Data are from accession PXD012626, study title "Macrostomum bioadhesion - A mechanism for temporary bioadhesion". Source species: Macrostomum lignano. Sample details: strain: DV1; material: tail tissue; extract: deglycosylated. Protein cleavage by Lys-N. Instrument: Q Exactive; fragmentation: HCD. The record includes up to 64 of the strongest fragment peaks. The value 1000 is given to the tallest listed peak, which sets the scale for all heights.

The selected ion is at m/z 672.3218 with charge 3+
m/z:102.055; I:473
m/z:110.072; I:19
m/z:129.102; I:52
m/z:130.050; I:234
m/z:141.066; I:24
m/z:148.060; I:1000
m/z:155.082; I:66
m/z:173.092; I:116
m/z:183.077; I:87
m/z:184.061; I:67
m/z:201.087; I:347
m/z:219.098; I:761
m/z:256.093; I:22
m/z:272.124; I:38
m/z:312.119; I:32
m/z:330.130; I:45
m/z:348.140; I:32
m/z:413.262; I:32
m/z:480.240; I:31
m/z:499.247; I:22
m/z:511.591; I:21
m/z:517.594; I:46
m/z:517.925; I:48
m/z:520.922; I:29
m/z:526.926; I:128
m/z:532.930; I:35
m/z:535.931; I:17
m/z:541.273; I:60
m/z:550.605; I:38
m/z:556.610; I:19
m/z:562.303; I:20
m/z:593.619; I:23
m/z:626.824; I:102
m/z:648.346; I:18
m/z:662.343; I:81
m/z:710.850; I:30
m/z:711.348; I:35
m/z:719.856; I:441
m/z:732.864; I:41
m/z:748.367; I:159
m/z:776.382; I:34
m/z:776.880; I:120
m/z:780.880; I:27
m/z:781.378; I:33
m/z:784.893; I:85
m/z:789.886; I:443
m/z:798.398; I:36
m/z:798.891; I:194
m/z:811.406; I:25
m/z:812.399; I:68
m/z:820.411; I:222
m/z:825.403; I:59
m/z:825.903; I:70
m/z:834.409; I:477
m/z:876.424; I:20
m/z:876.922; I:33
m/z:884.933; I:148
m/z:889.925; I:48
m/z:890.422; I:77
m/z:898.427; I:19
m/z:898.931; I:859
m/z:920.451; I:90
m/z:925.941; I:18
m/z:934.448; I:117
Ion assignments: y1 (148.060), y2 (219.098), y3 (348.140), b3 (413.262), b9²⁺ (562.303), b10²⁺ (626.824), b11²⁺ (662.343), b12²⁺ (719.856), b13²⁺ (748.367), b14²⁺ (798.891), b15²⁺ (834.409), b16²⁺ (898.931), b17²⁺ (934.448), y1-H2O (130.050), y2-H2O (201.087), y3-H2O (330.130), b12-H2O²⁺ (710.850), b12-NH3²⁺ (711.348), b14-H2O²⁺ (789.886), b15-H2O²⁺ (825.403), b15-NH3²⁺ (825.903), b16-H2O²⁺ (889.925), b16-NH3²⁺ (890.422), b17-NH3²⁺ (925.941), int TA-H2O (155.082), int TA (173.092), int AEA (272.124), Imm-E (102.055)
Leading candidate: KQRPREEQAEADGTAEAE
Reliability: high, 99%
PTMs: none
Molecular formula: C80H131N27O34
Mass error: +4.2 ppm
Explained intensity: 78%
Bond coverage: 10 of 17
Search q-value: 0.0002
Neutral mass: 2013.944 Da